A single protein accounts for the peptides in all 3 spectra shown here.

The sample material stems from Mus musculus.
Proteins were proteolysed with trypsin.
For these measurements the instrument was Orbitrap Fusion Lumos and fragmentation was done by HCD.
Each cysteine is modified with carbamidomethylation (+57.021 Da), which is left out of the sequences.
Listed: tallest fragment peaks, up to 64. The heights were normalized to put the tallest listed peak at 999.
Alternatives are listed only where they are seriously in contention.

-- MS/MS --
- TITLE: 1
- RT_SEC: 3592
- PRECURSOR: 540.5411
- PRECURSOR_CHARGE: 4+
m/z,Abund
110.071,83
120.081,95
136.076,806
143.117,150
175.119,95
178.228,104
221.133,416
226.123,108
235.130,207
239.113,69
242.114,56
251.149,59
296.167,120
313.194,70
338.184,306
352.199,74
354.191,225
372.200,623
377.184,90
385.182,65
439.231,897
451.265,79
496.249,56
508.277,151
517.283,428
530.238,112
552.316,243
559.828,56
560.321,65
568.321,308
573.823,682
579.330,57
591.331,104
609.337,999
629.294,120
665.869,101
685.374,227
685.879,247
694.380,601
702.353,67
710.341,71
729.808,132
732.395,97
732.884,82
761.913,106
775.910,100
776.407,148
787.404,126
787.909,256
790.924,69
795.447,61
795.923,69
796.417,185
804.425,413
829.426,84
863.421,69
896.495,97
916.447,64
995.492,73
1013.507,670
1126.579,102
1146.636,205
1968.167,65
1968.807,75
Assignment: RGASPVQVTHLPSGYGLTYR
Confidence: firm, 99%
Alternative assignments: none
Peak identities:
mz,ion
609.337,y(5)
439.231,y(3)
136.076,immonium Y
573.823,b(11)++
1013.507,y(9)
372.200,b(4)
694.380,b(14)++
517.283,b(10)++
804.425,b(16)++
568.321,b(6)
338.184,y(2)
787.909,y(14)-NH3++
685.879,b(14)-H2O++ iso1
552.316,y(4)
685.374,b(14)-H2O++
354.191,b(4)-H2O
235.130,b(5)++
1146.636,b(11)
796.417,y(14)++
508.277,b(10)-H2O++
776.407,b(15)++ iso1
787.404,y(14)-H2O++
296.167,y(5)-H2O++
226.123,b(5)-H2O++
591.331,y(5)-H2O
665.869,b(13)++
775.910,b(15)++
896.495,b(9)
732.395,y(13)++
175.119,y(1)
829.426,y(7)
110.071,immonium H
451.265,int VTHL
352.199,int THL
995.492,y(9)-H2O
239.113,int TH
916.447,y(8)
795.447,b(8)
251.149,int HL
242.114,int PSG

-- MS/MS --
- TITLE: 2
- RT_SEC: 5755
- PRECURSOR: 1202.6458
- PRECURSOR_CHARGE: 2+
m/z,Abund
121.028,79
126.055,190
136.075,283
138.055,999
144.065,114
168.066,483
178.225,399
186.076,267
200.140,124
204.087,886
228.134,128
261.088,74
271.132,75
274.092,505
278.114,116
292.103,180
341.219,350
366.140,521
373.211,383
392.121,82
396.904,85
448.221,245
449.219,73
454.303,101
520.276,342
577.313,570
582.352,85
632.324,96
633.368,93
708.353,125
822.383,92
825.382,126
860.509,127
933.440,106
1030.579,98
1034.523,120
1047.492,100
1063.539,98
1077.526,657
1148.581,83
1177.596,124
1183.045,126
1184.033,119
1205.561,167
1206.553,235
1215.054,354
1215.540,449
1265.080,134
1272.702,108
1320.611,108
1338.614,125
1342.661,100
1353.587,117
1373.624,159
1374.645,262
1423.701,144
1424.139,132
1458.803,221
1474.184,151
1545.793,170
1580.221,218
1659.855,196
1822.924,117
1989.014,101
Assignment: NLLLQYNSGEELAVNIIFPEK
Confidence: firm, 99%
Alternative assignments: none
Peak identities:
mz,ion
373.211,y(3)
341.219,b(3)
520.276,y(4)
136.075,immonium Y
1458.803,y(13)
1659.855,y(15)
1545.793,y(14)
228.134,b(2)
200.140,a(2)
1822.924,y(16)
1272.702,y(11)
454.303,b(4)
1030.579,y(9)
633.368,y(5)
582.352,b(5)

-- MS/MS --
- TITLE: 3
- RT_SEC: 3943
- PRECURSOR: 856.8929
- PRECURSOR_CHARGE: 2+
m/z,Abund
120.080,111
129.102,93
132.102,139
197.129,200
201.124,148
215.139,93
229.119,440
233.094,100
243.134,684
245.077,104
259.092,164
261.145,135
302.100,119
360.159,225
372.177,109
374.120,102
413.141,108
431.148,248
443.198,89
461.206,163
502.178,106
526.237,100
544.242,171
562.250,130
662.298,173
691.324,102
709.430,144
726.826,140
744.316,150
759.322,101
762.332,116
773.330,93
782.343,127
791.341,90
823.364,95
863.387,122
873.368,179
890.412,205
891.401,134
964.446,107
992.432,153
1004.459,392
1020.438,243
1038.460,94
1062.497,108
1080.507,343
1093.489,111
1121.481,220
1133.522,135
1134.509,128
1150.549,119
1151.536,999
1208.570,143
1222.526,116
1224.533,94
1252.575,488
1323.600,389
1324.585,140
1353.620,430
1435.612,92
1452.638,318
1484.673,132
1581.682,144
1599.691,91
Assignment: IDMTTFNKEAGDEEI
Confidence: firm, 99%
Alternative assignments: none
Peak identities:
mz,ion
1151.536,b(10)
243.134,y(2)-H2O
1252.575,y(11)
229.119,b(2)
1353.620,y(12)
1004.459,y(9)
1323.600,b(12)
1080.507,b(9)
1452.638,b(13)
360.159,b(3)
890.412,y(8)
662.298,b(12)++
544.242,b(5)-H2O
259.092,int EE
461.206,b(4)
744.316,y(7)-H2O
201.124,a(2)
1581.682,b(14)
1208.570,b(11)
726.826,b(13)++
132.102,y(1)
1133.522,b(10)-H2O
261.145,y(2)
1484.673,y(13)
562.250,b(5)
1134.509,b(10)-NH3
782.343,b(14)-H2O++
302.100,int GDE
120.080,immonium F
372.177,y(3)-H2O
1062.497,b(9)-H2O
245.077,int DE
691.324,b(6)-H2O
374.120,int DEE
233.094,int MT
823.364,b(7)
1435.612,b(13)-NH3
1599.691,y(14)
791.341,b(14)++
443.198,b(4)-H2O

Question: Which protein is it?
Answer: Protein delta homolog 1 (Dlk1, Q09163).

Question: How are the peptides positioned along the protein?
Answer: RGASPVQVTHLPSGYGLTYR (250-269), NLLLQYNSGEELAVNIIFPEK (350-370), IDMTTFNKEAGDEEI (371-385).

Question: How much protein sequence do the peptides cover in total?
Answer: 56 of 385 residues (15%).